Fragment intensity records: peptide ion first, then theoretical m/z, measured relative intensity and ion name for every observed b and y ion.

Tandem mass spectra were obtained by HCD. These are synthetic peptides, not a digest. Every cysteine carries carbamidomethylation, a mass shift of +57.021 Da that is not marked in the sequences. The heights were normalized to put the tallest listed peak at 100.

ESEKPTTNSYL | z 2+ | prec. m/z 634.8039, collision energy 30
1137.506:14 [b10]
1052.526:14 [y9]
974.443:100 [b9]
923.483:12 [y8]
887.411:19 [b8]
795.388:10 [y7]
773.368:14 [b7]
672.320:8 [b6]
487.725:28 [b9++]
474.219:11 [b4]
444.209:7 [b8++]
346.124:10 [b3]
295.165:77 [y2]
286.140:6 [b5++]
217.082:32 [b2]
132.102:51 [y1]

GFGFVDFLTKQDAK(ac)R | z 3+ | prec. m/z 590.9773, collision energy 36
1362.738:4 [y11]
1263.669:33 [y10]
1148.642:20 [y9]
1001.574:48 [y8]
888.490:100 [y7]
787.442:47 [y6]
783.917:38 [y13++]
755.407:11 [y12++]
681.872:29 [y11++]
659.347:64 [y5]
632.338:25 [y10++]
574.825:31 [y9++]
531.289:31 [y4]
501.291:13 [y8++]
444.749:19 [y7++]
416.262:39 [y3]
409.187:2 [b4]
394.225:7 [y6++]
345.224:5 [y2]
262.119:23 [b3]
205.097:67 [b2]
175.119:16 [y1]

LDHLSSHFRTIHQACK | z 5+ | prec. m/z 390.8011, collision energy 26
736.365:17 [y12++]
692.849:15 [y11++]
649.333:10 [y10++]
643.298:10 [y5]
597.804:33 [b10++]
580.803:44 [y9++]
528.940:75 [y13+++]
506.239:35 [y4]
491.246:100 [y12+++]
462.235:27 [y11+++]
433.224:33 [y10+++]
429.219:12 [y7++]
378.181:42 [y3]
366.177:38 [b3]
322.153:12 [y5++]
307.143:31 [y2]
147.113:50 [y1]

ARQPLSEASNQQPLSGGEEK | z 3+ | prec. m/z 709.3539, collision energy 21
1310.645:7 [b12]
1273.602:2 [y12]
1186.570:2 [y11]
1182.586:9 [b11]
1072.527:5 [y10]
1054.528:9 [b10]
944.468:14 [y9]
940.485:5 [b9]
885.929:4 [y17++]
853.453:11 [b8]
816.410:100 [y8]
804.410:5 [b15++]
782.416:11 [b7]
760.894:7 [b14++]
704.352:42 [b13++]
672.823:4 [y13++]
655.826:72 [b12++]
653.373:4 [b6]
637.305:4 [y12++]
606.273:12 [y6]
593.789:4 [y11++]
591.797:30 [b11++]
566.341:4 [b5]
536.767:5 [y10++]
527.767:7 [b10++]
519.241:11 [y5]
472.738:4 [y9++]
470.746:2 [b9++]
427.230:4 [b8++]
408.709:21 [y8++]
391.711:2 [b7++]
356.204:4 [b3]
276.155:2 [y2]
147.113:5 [y1]

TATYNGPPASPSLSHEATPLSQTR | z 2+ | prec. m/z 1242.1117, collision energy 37
1932.977:6 [y19]
1875.956:9 [y18]
1778.903:25 [y17]
1681.850:12 [y16]
1610.813:27 [y15]
1523.781:86 [y14]
1426.729:11 [y13]
1339.696:14 [y12]
1226.612:45 [y11]
1139.580:33 [y10]
1104.532:4 [b22++]
1002.521:33 [y9]
966.992:19 [y19++]
938.482:62 [y18++]
889.955:22 [y17++]
873.479:57 [y8]
841.429:5 [y16++]
805.910:11 [y15++]
802.442:28 [y7]
762.394:19 [y14++]
713.868:4 [y13++]
701.394:100 [y6]
604.341:6 [y5]
491.257:21 [y4]
404.225:10 [y3]
276.167:11 [y2]
274.140:18 [b3]
175.119:20 [y1]
173.092:17 [b2]

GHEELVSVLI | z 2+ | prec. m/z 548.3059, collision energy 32
964.510:21 [b9]
851.426:79 [b8]
752.357:100 [b7]
665.325:77 [b6]
566.257:60 [b5]
453.173:31 [b4]
376.682:12 [b7++]
324.130:15 [b3]
245.186:98 [y2]
195.088:12 [b2]
132.102:46 [y1]

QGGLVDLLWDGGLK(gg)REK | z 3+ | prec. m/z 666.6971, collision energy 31
1315.712:3 [y10]
1202.628:18 [y9]
1016.548:22 [y8]
935.513:15 [y16++]
926.489:2 [b16++]
907.002:13 [y15++]
901.521:27 [y7]
878.491:7 [y14++]
844.500:4 [y6]
821.949:56 [y13++]
787.478:2 [y5]
772.415:100 [y12++]
714.902:35 [y11++]
674.394:6 [y4]
658.359:35 [y10++]
601.817:43 [y9++]
570.288:2 [b6]
508.778:11 [y8++]
455.261:2 [b5]
451.264:18 [y7++]
432.257:5 [y3]
422.754:3 [y6++]
394.243:1 [y5++]
356.193:3 [b4]
243.109:6 [b3]
186.087:6 [b2]
147.113:4 [y1]

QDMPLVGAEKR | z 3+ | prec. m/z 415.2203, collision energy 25
869.520:3 [y8]
772.468:5 [y7]
659.383:26 [y6]
585.270:6 [b5]
560.315:56 [y5]
558.298:5 [y10++]
503.294:5 [y4]
500.784:12 [y9++]
472.186:3 [b4]
435.264:100 [y8++]
432.257:4 [y3]
386.737:10 [y7++]
375.133:3 [b3]
330.195:13 [y6++]
303.214:6 [y2]
280.661:17 [y5++]
252.150:2 [y4++]
244.093:4 [b2]
175.119:5 [y1]

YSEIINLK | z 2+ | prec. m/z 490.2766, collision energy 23
833.440:3 [b7]
816.483:73 [y7]
729.451:100 [y6]
720.356:2 [b6]
606.313:3 [b5]
600.408:40 [y5]
493.229:13 [b4]
487.324:39 [y4]
408.745:5 [y7++]
380.145:17 [b3]
374.240:18 [y3]
365.229:3 [y6++]
260.197:6 [y2]
251.103:59 [b2]
244.166:4 [y4++]
147.113:5 [y1]